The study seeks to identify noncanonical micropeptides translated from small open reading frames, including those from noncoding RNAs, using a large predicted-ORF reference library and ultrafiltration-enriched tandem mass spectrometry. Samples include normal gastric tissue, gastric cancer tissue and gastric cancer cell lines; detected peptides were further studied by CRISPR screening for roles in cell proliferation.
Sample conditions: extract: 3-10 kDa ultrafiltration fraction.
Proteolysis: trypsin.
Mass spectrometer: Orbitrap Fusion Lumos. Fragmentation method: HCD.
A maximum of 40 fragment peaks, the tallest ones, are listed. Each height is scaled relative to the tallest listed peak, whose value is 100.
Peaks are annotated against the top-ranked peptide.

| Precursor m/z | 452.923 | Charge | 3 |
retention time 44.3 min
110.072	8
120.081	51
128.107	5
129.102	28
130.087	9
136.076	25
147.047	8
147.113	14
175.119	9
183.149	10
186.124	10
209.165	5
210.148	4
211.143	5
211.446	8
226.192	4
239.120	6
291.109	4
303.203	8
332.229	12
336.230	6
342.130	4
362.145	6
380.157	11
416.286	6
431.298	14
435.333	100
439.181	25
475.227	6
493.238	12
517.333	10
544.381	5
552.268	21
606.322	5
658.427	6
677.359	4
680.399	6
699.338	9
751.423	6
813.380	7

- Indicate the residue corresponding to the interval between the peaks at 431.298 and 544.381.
  Observed 113.083, residue mass 113.084, matched to leucine or isoleucine (L/I).

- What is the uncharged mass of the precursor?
  It comes to 1355.747 Da, via (m/z − 1.00728) × 3.

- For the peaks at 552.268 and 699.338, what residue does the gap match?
  Gap of 147.070 observed, consistent with residue mass 147.068 for phenylalanine (F).

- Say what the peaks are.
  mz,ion
147.113,y1+
332.229,y3+
431.298,y4+
544.381,y5+
658.427,y6+
439.181,b4+
552.268,b5+
699.338,b6+
813.380,b7+
129.102,y1-H2O+
130.087,y1-NH3+
342.130,internal PED
120.081,imm. F

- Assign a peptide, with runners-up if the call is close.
  PPEDIFNLVGKK, very strong, 99%

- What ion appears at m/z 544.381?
  The peak at m/z 544.381 comes from y5+, that is, the last 5 residues (LVGKK), charge 1+.